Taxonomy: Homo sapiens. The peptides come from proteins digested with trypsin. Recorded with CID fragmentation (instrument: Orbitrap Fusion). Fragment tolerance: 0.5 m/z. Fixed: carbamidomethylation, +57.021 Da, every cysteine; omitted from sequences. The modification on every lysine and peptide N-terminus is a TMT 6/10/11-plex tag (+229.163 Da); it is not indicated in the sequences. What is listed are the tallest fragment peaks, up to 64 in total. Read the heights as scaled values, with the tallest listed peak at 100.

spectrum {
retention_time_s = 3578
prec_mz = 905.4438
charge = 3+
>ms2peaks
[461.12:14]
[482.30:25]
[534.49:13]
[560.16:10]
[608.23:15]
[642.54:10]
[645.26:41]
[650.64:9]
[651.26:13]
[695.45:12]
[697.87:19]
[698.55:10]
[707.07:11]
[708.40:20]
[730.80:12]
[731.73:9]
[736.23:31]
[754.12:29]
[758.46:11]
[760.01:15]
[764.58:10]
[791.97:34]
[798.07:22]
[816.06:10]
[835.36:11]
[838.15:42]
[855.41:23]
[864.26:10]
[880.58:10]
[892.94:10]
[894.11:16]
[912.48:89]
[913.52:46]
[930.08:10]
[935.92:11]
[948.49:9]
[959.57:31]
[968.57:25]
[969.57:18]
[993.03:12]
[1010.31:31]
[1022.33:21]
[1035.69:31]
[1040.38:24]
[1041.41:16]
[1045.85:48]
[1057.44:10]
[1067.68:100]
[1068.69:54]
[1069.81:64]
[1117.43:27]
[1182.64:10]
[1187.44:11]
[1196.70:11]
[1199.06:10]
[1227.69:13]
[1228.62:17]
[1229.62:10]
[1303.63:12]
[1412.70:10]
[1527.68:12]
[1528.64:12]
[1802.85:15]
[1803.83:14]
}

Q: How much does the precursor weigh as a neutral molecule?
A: Taking the proton mass 1.00728 off the m/z and then multiplying by 3 gives 2713.310 Da.

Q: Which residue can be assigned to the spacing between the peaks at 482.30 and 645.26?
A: A difference of 162.96 is observed; it matches tyrosine (Y), residue mass 163.06.

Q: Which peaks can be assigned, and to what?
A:
482.30  y4
645.26  y5 +Y
758.46  y6 +L
912.48  y8 +PG
708.40  b4
855.41  b5 +F
968.57  b6 +L
1067.68  b7 +V
534.49  b7²⁺
1182.64  b8 +D
1412.70  b10 +TE
707.07  b10²⁺
1527.68  b11 +D
764.58  b11²⁺
838.15  b12²⁺ +F
1802.85  b13 +Q
1035.69  b16²⁺ +PGL
1199.06  b18²⁺ +YY
697.87  b10-H2O²⁺
892.94  b13-H2O²⁺
913.52  y8 M+1
969.57  b6 M+1
1068.69  b7 M+1
1528.64  b11 M+1
1803.83  b13 M+1

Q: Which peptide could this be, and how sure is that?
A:
1. DYSLFLVDTEDFQPGLYYSGR (confidence 99%)

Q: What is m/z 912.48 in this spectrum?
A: At m/z 912.48 the ion is y8, which denotes the last 8 residues (PGLYYSGR), charge 1+.

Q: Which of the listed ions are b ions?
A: b4, b5, b6, b7, b8, b10, b11, b12, b13, b16 and b18.

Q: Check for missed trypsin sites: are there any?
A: None present.

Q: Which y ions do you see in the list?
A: y4, y5, y6 and y8.